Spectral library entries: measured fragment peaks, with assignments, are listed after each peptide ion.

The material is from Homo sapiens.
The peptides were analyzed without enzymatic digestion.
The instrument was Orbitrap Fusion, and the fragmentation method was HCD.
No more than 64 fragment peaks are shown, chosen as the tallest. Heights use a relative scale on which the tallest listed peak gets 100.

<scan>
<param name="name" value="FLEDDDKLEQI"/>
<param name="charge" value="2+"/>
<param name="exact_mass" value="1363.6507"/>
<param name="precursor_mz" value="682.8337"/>
<mz>101.071 102.055 110.071 120.081 129.102 132.102 136.076 157.133 173.128 173.480 183.077 183.149 197.128 200.103 201.123 215.139 219.134 226.119 233.165 240.098 242.150 243.134 244.129 260.161 261.160 284.124 286.140 333.193 363.729 387.188 390.203 472.241 490.231 516.314 531.304 533.790 540.755 587.266 613.365 617.286 629.399 630.388 673.828 674.320 697.488 698.299 716.310 726.451 745.408 827.340 845.355 860.438 863.375 914.483 958.444 973.412 975.462 979.452 1080.496 1086.494 1104.504 1105.505 1217.592 1233.561</mz>
<RelativeIntensity>6 7 5 100 38 10 6 6 6 8 5 7 6 4 8 9 7 11 82 5 14 17 9 11 33 7 8 4 6 13 5 4 11 12 10 10 5 7 5 39 5 4 10 21 6 14 17 27 6 5 12 8 5 5 10 11 18 58 11 13 44 45 5 6</RelativeIntensity>
<annotation>"immonium Q" "immonium E" "" "immonium F" "" "y1" "" "" "" "" "" "" "" "" "" "" "" "" "a2" "" "y2-H2O" "y2-NH3" "internal-DK" "y2" "b2" "" "" "" "" "" "b3" "internal-DDKL" "" "" "" "" "" "" "" "b10^2+" "" "y5" "parent-H2O^2+" "parent-NH3^2+" "" "" "" "" "y6" "" "" "y7" "b7" "" "b8-H2O" "" "y8" "" "" "y9-H2O" "y9" "b9" "y10" "b10"</annotation>
</scan>
Confidence: almost certain, 99%

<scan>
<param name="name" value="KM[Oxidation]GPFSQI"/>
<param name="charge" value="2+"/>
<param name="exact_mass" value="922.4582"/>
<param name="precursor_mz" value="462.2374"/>
<mz>84.044 84.080 86.096 91.057 101.071 105.066 118.086 120.080 127.086 129.065 129.102 132.102 149.044 153.066 155.081 167.055 173.481 195.113 197.128 212.139 216.098 217.133 225.043 238.118 242.150 243.134 260.160 275.146 276.137 283.129 302.149 312.155 330.166 332.166 333.159 341.173 347.192 359.028 373.686 379.170 385.224 387.684 396.689 421.191 429.089 430.212 430.721 439.233 444.718 445.120 449.185 453.230 453.724 485.285 513.282 577.280 600.315 646.302 648.335 664.312 681.339 695.409 728.372 792.370</mz>
<RelativeIntensity>42 40 100 13 21 10 6 29 11 9 25 61 6 5 16 17 12 14 29 17 19 11 7 5 16 28 8 11 10 10 6 13 21 9 11 12 9 88 10 8 5 25 27 10 49 6 6 7 24 78 6 10 29 6 13 61 7 13 7 31 7 6 10 78</RelativeIntensity>
<annotation>"immonium Q-NH3" "immonium K-NH3" "immonium L/I" "" "immonium Q" "" "" "immonium F" "internal-GP-CO" "" "" "y1" "" "" "internal-GP" "" "" "" "" "b2-CH4SO" "internal-SQ" "" "" "" "y2-H2O" "y2-NH3" "y2" "" "b2" "" "internal-GPF" "" "y3-NH3" "" "b3" "" "y3" "" "" "" "" "b7-H2O^2+" "b7^2+" "" "" "b4" "" "" "" "" "internal-M[Oxidation]GPF" "parent-H2O^2+" "parent-NH3^2+" "" "b5-CH4SO" "b5" "b6-CH4SO" "b6-H2O" "y6" "b6" "" "" "b7-CH4SO" "b7"</annotation>
</scan>
Confidence: almost certain, 99%

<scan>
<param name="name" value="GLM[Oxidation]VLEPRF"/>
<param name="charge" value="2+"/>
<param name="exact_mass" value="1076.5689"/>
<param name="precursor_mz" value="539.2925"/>
<mz>84.045 84.081 86.097 101.071 102.055 110.072 120.048 120.081 129.103 132.103 136.076 141.103 143.119 155.119 166.054 171.114 173.129 173.478 174.056 180.103 197.130 200.140 213.161 219.117 219.135 226.156 237.136 247.113 254.163 272.173 300.064 301.061 305.163 318.150 360.198 389.224 402.217 417.220 419.243 422.243 454.242 456.756 481.180 502.309 503.696 507.296 514.302 526.017 530.304 530.715 536.116 544.308 548.287 562.238 613.371 659.348 661.372 714.417 760.440 770.425 799.402 843.478 907.478 946.468</mz>
<RelativeIntensity>12 58 72 5 7 7 8 31 55 18 12 5 44 12 6 25 6 5 16 5 5 6 5 21 8 7 6 7 10 16 5 5 11 43 5 5 16 21 100 8 52 6 7 6 6 13 6 5 22 24 5 5 61 5 8 22 90 7 82 9 5 16 21 7</RelativeIntensity>
<annotation>"immonium E-H2O" "" "immonium L/I" "" "immonium E" "" "" "immonium F" "" "" "" "" "a2" "" "" "b2" "" "" "" "" "" "" "internal-VL" "internal-M[Oxidation]V-CO" "" "" "" "internal-M[Oxidation]V" "internal-PR" "" "" "" "y2-NH3" "b3" "internal-LM[Oxidation]V" "a4" "y3-NH3" "b4" "y3" "y7-CH4SO^2+" "y7^2+" "b8^2+" "" "a5" "" "parent-CH4SO^2+" "" "" "b5" "" "" "" "y4" "" "" "b6" "y5" "" "y6" "" "" "y7-CH4SO" "y7" ""</annotation>
</scan>
Confidence: almost certain, 99%

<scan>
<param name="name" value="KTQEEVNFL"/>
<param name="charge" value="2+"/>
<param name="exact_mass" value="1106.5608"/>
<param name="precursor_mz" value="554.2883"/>
<mz>84.044 84.081 86.096 87.055 101.071 102.055 110.071 118.086 120.081 129.102 132.102 136.076 173.128 173.481 175.087 187.144 189.087 196.145 197.129 201.123 203.139 217.082 219.134 243.134 249.160 279.170 313.166 348.177 415.207 444.728 453.733 474.743 487.251 488.255 488.741 495.732 510.207 544.796 545.780 583.284 616.294 625.314 704.376 712.327 715.361 721.436 724.381 759.403 776.325 781.349 812.378 829.404 832.430 846.438 865.461 887.447 888.446 889.412 904.471 906.455 958.477 959.468 975.480 976.474</mz>
<RelativeIntensity>18 32 100 8 12 15 9 8 98 29 54 29 69 9 21 8 6 7 10 26 6 9 17 11 7 19 7 6 6 10 11 9 6 8 27 11 5 27 12 6 18 5 12 7 25 9 6 9 13 5 9 59 14 8 9 8 16 20 6 28 10 6 10 30</RelativeIntensity>
<annotation>"immonium E-H2O" "immonium K-NH3" "immonium L/I" "immonium N" "immonium Q" "immonium E" "" "" "immonium F" "" "y1" "" "" "" "" "" "" "" "" "" "" "" "" "" "" "y2" "" "" "b7^2+" "" "" "" "b4" "" "b8^2+" "" "" "" "parent-NH3^2+" "" "b5" "" "" "" "b6" "" "" "" "" "" "b7-NH3" "b7" "" "" "" "" "" "" "" "" "" "" "" "b8"</annotation>
</scan>
Confidence: almost certain, 99%

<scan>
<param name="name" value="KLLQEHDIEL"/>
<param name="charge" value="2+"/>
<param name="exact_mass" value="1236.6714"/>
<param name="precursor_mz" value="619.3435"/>
<mz>86.096 101.107 102.055 110.071 120.081 129.102 132.102 136.075 166.053 173.479 197.128 197.165 201.123 224.176 225.160 242.150 242.186 243.134 249.098 253.093 261.145 267.109 337.260 361.221 364.125 366.178 375.219 382.136 396.742 414.215 424.220 432.733 466.303 475.277 480.697 489.275 492.185 493.168 495.221 510.194 539.799 545.287 553.797 595.347 606.255 609.306 610.338 612.372 623.279 626.314 736.363 749.432 752.322 847.428 849.446 864.458 865.403 883.417 949.545 977.541 978.491 996.499 1106.584 1109.586</mz>
<RelativeIntensity>42 5 6 53 12 85 14 16 7 8 19 21 9 9 6 8 7 48 6 25 9 11 5 8 9 5 5 17 5 6 21 100 6 29 11 27 7 14 8 8 15 7 65 6 7 5 12 8 34 8 30 11 6 6 7 53 11 5 6 33 8 17 10 9</RelativeIntensity>
<annotation>"immonium L/I" "a1" "immonium E" "immonium H" "" "" "y1" "" "" "" "" "" "" "b2-H2O" "b2-NH3" "internal-LQ" "b2" "y2-H2O" "internal-EH-H2O" "internal-HD" "y2" "internal-EH" "b3-H2O" "" "internal-EHD-H2O" "internal-HDI" "b6^2+" "internal-EHD" "" "" "b7-NH3^2+" "b7^2+" "b4-NH3" "" "" "b8^2+" "" "" "internal-EHDI" "internal-QEHD" "" "b9-NH3^2+" "b9^2+" "b5-NH3" "" "" "parent-H2O^2+" "b5" "" "y5" "" "b6" "" "b7-NH3" "" "b7" "y7-H2O" "y7" "a8" "b8" "y8-H2O" "y8" "b9" "y9"</annotation>
</scan>
Confidence: almost certain, 99%